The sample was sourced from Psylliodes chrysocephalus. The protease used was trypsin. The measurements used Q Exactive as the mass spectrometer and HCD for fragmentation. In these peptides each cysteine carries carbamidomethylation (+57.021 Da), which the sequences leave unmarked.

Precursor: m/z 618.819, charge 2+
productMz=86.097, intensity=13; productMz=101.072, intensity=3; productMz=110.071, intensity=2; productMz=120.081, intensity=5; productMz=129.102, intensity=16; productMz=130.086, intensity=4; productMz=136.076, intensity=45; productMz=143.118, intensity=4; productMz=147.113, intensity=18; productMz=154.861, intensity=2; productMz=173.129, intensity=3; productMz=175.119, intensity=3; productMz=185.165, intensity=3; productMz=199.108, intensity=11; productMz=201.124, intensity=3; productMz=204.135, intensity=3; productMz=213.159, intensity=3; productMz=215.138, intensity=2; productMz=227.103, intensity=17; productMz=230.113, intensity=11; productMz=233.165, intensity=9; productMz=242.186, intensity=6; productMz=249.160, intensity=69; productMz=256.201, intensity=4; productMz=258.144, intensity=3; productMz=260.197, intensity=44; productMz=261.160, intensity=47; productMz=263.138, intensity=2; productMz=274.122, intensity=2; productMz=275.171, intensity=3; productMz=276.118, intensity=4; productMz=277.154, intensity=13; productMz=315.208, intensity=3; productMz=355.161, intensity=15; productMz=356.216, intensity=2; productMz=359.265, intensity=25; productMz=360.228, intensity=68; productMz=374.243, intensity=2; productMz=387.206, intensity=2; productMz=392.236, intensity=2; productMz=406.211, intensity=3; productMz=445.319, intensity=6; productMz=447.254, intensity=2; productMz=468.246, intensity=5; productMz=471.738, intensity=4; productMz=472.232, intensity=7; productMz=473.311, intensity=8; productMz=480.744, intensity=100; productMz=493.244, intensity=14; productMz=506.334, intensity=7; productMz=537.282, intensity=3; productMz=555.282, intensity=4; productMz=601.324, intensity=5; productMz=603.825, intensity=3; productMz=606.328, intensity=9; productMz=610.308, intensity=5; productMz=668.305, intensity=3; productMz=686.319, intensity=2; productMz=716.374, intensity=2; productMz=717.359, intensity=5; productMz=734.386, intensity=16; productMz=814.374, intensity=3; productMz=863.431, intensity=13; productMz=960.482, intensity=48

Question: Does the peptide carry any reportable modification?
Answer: No, there is none to report.

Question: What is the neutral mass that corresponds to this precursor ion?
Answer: 1235.623 Da, the result of (m/z minus 1.00728) times 2.

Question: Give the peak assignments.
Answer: 86.097 -> immonium L/I, 101.072 -> immonium Q, 129.102 -> y1-H2O, 130.086 -> y1-NH3, 136.076 -> immonium Y, 147.113 -> y1, 173.129 -> internal IS-CO, 199.108 -> internal PE-CO, 201.124 -> internal IS, 227.103 -> internal PE, 249.160 -> a2, 258.144 -> y2-NH3, 275.171 -> y2, 277.154 -> b2, 355.161 -> internal PEQ, 406.211 -> y3, 468.246 -> internal LPEQ, 471.738 -> y8-H2O++, 472.232 -> y8-NH3++, 480.744 -> y8++, 493.244 -> y4, 537.282 -> y9++, 606.328 -> y5, 610.308 -> p-NH3++, 686.319 -> internal PEQISM, 716.374 -> y6-H2O, 717.359 -> y6-NH3, 734.386 -> y6, 863.431 -> y7, 960.482 -> y8

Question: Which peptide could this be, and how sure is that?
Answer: YLPEQISMQK
Confidence in the match: confident, 99%
Other contenders: none

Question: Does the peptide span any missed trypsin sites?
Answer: No missed cleavages.

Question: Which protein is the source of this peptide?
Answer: Isopentenyl diphosphate synthase (ids3, A0A140AZ60), residues 225 to 234.

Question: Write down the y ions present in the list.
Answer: y1, y2, y3, y4, y5, y6, y7, y8 and y9.

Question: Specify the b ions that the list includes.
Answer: b2.